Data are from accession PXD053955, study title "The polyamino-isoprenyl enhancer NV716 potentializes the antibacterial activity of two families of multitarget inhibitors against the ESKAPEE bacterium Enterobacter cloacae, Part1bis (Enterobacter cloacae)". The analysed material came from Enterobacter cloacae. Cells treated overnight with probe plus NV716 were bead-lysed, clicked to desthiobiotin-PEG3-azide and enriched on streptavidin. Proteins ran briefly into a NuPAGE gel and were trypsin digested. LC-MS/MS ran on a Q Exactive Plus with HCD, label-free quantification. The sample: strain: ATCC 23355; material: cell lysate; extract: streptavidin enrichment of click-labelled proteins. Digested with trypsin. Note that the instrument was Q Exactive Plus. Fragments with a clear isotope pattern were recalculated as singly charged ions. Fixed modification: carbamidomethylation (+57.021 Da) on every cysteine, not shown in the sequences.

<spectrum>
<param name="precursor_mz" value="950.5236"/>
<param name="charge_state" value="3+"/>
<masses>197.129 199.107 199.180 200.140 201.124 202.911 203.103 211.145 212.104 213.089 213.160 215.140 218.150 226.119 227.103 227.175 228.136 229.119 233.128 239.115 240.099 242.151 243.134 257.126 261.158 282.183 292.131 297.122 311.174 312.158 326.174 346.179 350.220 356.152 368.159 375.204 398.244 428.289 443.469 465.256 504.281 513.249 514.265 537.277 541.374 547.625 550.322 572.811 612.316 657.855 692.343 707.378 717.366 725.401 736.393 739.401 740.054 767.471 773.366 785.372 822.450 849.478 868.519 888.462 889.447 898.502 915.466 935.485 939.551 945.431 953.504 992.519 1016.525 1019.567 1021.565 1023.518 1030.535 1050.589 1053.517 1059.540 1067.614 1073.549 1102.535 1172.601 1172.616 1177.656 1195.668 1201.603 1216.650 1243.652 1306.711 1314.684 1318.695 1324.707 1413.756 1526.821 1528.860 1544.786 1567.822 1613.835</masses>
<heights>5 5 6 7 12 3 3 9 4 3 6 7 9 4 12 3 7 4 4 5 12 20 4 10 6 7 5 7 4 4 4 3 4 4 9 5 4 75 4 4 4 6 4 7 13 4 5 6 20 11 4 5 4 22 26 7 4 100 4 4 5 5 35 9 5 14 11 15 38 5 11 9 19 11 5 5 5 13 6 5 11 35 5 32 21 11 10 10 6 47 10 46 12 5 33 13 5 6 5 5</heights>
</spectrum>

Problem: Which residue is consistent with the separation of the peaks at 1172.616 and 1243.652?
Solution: For a gap of 71.036, the match is alanine (A), with residue mass 71.037.

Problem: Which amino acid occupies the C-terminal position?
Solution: Lysine, written K.

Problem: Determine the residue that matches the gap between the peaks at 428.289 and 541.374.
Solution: The gap is 113.085, which matches leucine or isoleucine (L/I), residue mass 113.084.

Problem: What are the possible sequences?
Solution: LVHDFIYQGVAAVLQQQATPELPLAK - secure, 99%

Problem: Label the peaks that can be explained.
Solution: y2 (218.15); y4 (428.29); y5 (541.37); y7 (767.47); y8 (868.52); y9 (939.55); y10 (1067.61); y11 (1195.67); b2 (213.16); b3 (350.22); b4(2+) (233.13); b5 (612.32); b6 (725.40); b7 (888.46); b8 (1016.53); b9 (1073.55); b9(2+) (537.28); b10 (1172.62); b11 (1243.65); b12 (1314.68); b12(2+) (657.86); b13 (1413.76); b13(2+) (707.38); y2-H2O (200.14); y2-NH3 (201.12); y10-NH3 (1050.59); y11-H2O (1177.66); y12-NH3 (1306.71); int. TP (199.11); int. LP (211.15); int. EL-CO (215.14); int. PE (227.10); int. GVA (228.14); int. LQ (242.15); int. EL (243.13); int. QQ (257.13); int. PLA (282.18); int. YQ (292.13); int. HDFI (513.25); int. PELPL (550.32)

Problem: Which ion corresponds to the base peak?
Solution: m/z 767.471 = y7; the last 7 residues (PELPLAK), charge 1+.

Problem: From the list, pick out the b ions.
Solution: b2, b3, b4, b5, b6, b7, b8, b9, b10, b11, b12 and b13.